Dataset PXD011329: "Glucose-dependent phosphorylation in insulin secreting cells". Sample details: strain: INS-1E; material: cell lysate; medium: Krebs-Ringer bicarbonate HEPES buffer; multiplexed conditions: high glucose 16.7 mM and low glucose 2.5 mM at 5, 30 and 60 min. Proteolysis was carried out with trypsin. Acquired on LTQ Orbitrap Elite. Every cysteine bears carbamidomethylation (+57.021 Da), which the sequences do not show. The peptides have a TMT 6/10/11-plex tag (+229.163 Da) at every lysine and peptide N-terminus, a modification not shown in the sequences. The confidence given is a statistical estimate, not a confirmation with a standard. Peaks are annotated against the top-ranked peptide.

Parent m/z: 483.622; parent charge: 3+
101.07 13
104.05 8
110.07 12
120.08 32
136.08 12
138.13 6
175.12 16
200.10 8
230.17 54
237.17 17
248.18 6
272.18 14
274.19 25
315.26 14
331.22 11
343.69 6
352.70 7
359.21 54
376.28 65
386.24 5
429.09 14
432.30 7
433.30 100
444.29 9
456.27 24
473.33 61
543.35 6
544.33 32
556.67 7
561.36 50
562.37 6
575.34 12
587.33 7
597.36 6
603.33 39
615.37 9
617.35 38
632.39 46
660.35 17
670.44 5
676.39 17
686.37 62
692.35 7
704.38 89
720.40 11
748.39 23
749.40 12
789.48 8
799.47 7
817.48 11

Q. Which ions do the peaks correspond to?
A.
y1 +K: 376.28
y2 +G: 433.30
y3 +Q: 561.36
y4 +A: 632.39
b1 +E: 359.21
b2 +P: 456.27
b3 +F: 603.33
b4 +T: 704.38
y3-H2O: 543.35
y3-NH3: 544.33
b4-H2O: 686.37
a1: 331.22
a3: 575.34
a4: 676.39
internal AQ: 200.10
immonium Q: 101.07
immonium F: 120.08
whole tag: 230.17

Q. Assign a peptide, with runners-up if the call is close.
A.
1. EPFTIAQGK (99%)

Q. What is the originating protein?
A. Protein DEK (Dek, Q6AXS3), residues 78 to 86.

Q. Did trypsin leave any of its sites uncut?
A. There are none.

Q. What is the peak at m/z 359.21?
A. m/z 359.21 is b1: the first residue (E), charge 1+.

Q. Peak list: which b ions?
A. b1, b2, b3 and b4.